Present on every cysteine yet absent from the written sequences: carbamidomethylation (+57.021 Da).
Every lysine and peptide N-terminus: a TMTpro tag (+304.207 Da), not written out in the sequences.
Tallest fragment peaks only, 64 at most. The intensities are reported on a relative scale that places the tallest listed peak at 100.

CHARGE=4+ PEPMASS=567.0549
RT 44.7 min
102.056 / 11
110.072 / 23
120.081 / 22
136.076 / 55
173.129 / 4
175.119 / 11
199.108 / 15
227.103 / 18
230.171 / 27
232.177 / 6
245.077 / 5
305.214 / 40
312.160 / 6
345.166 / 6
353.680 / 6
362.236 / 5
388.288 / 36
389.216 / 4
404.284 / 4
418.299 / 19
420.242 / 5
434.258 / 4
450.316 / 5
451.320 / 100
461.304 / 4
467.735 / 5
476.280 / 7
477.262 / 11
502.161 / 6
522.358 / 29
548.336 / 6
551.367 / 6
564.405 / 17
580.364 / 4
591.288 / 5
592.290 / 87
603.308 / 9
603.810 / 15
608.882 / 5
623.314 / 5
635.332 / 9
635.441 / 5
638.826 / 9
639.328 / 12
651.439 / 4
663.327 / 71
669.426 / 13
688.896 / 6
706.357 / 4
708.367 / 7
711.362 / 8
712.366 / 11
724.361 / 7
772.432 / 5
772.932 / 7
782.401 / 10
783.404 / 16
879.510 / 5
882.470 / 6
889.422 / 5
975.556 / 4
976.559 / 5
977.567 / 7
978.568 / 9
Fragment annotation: y1 +K at 451.320 | y2 +A at 522.358 | y3 +F at 669.426 | y4++ +K at 551.367 | y5++ +D at 608.882 | y6++ +C at 688.896 | y11+++ at 635.332 | b1 +G at 362.236 | b2 +D at 477.262 | b3 +D at 592.290 | b4 +A at 663.327 | b6 +PE at 889.422 | int PE-CO at 199.108 | int PE at 227.103 | int PECD at 502.161 | int DK at 548.336 | int CDK at 708.367 | imm E at 102.056 | imm F at 120.081 | intact tag at 305.214
Call: GDDAPECDKFAK
Estimated probability: 99%
Formula: C80[13C]21H160N18[15N]6O31S | Calculated mass: 2264.1929 Da | Intensity explained: 52% | Cleavages seen: 10 of 11 | Measured neutral mass: 2264.190 Da | Residues whose order the peaks leave open: P5-E6

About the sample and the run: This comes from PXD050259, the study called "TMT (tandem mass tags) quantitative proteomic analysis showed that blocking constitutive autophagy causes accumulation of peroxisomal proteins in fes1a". The sample was prepared from Arabidopsis thaliana. Sample details: material: seedlings; medium: MS solid medium. The peptides result from digestion with trypsin. MS/MS on Q Exactive HF, fragmentation by HCD.